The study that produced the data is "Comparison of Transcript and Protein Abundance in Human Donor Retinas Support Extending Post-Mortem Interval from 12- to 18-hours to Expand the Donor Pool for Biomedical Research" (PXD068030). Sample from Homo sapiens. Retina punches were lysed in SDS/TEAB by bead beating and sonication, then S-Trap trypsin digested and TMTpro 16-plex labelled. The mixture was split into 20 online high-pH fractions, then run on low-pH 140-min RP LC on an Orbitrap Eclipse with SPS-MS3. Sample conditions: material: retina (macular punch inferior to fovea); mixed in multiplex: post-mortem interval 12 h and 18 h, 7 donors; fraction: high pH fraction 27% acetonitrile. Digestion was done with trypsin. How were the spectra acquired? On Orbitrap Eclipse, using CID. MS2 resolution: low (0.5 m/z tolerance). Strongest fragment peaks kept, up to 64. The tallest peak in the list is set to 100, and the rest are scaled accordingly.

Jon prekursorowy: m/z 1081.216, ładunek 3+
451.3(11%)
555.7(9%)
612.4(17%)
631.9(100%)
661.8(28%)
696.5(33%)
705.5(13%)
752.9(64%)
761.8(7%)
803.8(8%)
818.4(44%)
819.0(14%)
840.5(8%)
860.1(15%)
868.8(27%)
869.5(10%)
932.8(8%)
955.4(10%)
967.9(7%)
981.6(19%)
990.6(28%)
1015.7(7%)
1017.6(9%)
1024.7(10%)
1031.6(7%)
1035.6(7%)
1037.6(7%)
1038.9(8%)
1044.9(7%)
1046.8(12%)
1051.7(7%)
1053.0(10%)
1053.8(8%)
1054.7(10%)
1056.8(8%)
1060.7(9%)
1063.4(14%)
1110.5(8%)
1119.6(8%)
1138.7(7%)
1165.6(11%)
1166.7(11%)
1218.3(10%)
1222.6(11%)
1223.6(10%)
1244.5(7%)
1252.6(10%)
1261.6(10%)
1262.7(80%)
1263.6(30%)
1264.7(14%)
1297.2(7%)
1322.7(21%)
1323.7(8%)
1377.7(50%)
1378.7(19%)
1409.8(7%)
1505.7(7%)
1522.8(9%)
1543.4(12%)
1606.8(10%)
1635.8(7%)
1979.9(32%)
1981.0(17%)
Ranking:
1. (+304.21)-QQC(+57.02)MEELVSLITQDPPLDMEEK(+304.21): 0.99
PTMs: a TMTpro tag on the N-terminus, carbamidomethylation on C3 and a TMTpro tag on K22
Formula: C126[13C]14H231N29[15N]4O47S3
Theoretical neutral mass: 3240.6213 Da
Explained intensity: 62%
Cleavages seen: 14 of 21
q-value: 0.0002
Protein: Serine/threonine-protein phosphatase 6 regulatory subunit 2 (PPP6R2, O75170)
Measured neutral mass: 3240.626 Da
Fragment annotation: 451.3 is y1, 612.4 is b7++, 631.9 is y8++, 661.8 is b8++, 705.5 is b9++, 803.8 is y11++, 818.4 is b11++, 840.5 is y4, 868.8 is b12++, 932.8 is b13++, 955.4 is y5, 981.6 is b5 or b14-H2O++, 990.6 is b14++, 1038.9 is b15++, 1110.5 is b6, 1165.6 is y7, 1244.5 is y8-H2O, 1261.6 is y19++, 1262.7 is y8, 1263.6 is y8 M+1, 1322.7 is b8, 1323.7 is b8 M+1, 1377.7 is y9, 1378.7 is y9 M+1, 1409.8 is b9, 1522.8 is b10, 1606.8 is y11, 1635.8 is b11, 1979.9 is b14, 1981.0 is b14 M+1